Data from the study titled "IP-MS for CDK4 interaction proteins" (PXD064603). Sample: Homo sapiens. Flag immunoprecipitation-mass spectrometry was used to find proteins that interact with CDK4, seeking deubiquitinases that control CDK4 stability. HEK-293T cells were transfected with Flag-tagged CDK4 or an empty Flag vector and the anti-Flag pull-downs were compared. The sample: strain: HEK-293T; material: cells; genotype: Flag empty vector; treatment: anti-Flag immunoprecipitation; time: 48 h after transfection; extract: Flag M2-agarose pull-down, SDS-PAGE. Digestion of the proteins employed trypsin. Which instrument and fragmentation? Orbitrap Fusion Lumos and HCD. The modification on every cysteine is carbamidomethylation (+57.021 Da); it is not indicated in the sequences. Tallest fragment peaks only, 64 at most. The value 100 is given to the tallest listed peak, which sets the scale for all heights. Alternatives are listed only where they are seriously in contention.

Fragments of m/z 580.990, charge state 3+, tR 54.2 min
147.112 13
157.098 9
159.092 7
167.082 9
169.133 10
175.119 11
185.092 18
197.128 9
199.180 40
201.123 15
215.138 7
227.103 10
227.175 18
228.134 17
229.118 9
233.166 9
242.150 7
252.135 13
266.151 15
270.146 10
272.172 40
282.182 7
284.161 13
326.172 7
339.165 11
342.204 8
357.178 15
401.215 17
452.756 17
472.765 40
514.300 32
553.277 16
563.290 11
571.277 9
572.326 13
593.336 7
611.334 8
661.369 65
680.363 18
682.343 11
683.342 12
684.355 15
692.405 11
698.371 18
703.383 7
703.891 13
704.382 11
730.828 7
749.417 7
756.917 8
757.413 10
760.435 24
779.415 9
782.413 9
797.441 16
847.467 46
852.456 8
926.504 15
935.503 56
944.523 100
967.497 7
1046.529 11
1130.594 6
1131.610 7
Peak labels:
157.10  PS-CO internal
167.08  PS-H2O internal
169.13  VP-CO internal
175.12  y1
185.09  PS internal
197.13  VP internal
199.18  a2
201.12  LD-CO internal
227.10  EP internal
227.18  b2
229.12  LD internal
252.14  PTA-H2O internal
266.15  SVP-H2O internal
270.15  PTA internal
272.17  y2
284.16  SVP internal
326.17  LDP internal
342.20  b3
357.18  PTAS internal
401.22  y3
472.77  y8 2+
514.30  y4
593.34  b6-H2O
611.33  b6
661.37  y5
680.36  b7-H2O
698.37  b7
760.44  y6
797.44  b8
847.47  y7
926.50  y8-H2O
944.52  y8
Sequence: ILDPTASVPSVFIEPR 0.99
Formula: C80H129N19O24
Calculated monoisotopic mass: 1739.9458 Da
Backbone bonds with an ion: 12 of 15